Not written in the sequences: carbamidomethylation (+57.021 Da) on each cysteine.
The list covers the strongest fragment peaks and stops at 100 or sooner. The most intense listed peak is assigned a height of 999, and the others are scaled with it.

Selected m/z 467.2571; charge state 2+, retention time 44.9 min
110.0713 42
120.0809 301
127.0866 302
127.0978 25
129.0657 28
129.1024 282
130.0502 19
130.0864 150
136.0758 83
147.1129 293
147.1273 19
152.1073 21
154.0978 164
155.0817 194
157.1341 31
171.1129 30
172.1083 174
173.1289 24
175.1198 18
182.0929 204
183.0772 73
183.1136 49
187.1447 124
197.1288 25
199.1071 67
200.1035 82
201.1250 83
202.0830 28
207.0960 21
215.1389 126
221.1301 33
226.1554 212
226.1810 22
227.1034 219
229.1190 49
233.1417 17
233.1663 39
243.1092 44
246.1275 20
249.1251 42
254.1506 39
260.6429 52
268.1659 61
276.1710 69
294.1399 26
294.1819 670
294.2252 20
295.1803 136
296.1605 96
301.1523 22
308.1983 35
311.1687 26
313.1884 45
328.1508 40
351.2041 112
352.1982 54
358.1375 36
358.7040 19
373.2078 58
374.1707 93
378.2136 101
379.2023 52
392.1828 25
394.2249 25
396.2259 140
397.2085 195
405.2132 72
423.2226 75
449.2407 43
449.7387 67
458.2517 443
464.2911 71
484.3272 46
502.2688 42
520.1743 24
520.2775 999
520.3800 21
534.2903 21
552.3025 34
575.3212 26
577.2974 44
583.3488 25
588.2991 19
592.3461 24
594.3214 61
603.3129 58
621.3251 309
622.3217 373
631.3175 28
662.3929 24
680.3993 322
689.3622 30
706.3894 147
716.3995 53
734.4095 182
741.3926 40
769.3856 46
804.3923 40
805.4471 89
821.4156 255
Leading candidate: QALTPEFK (0.99)
Modifications: none | Formula: C43H68N10O13 | Mass error: +3.1 ppm | Intensity explained: 64% | Protein: Serine hydroxymethyltransferase (shmt1, Q7SXN1) | Protein positions: 315-322 | Species: Danio rerio
Fragment matches: 120.0809 is imm. F | 129.1024 is y1-H2O | 130.0864 is y1-NH3 | 147.1129 is y1 | 171.1129 is TP-CO internal | 172.1083 is a2 | 182.0929 is b2-H2O | 183.0772 is b2-NH3 | 187.1447 is LT-CO internal | 197.1288 is LT-H2O internal | 199.1071 is TP internal | 200.1035 is b2 | 215.1389 is LT internal | 227.1034 is PE internal | 260.6429 is y4 2+ | 276.1710 is y2-H2O | 294.1819 is y2 | 295.1803 is b3-H2O | 296.1605 is b3-NH3 | 311.1687 is y5 2+ | 313.1884 is b3 | 328.1508 is TPE internal | 358.7040 is y6-H2O 2+ | 374.1707 is PEF internal | 394.2249 is y7-H2O 2+ | 396.2259 is b4-H2O | 397.2085 is b4-NH3 | 405.2132 is y3-H2O | 423.2226 is y3 | 458.2517 is precursor-H2O 2+ | 502.2688 is y4-H2O | 520.2775 is y4 | 603.3129 is y5-H2O | 621.3251 is y5 | 622.3217 is b6-H2O | 716.3995 is y6-H2O | 734.4095 is y6 | 769.3856 is b7-H2O | 805.4471 is y7

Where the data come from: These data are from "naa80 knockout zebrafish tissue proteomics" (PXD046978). The sample under study is from Danio rerio. The peptides come from proteins digested with trypsin. Note that the data were acquired on Orbitrap Exploris 480 with HCD fragmentation.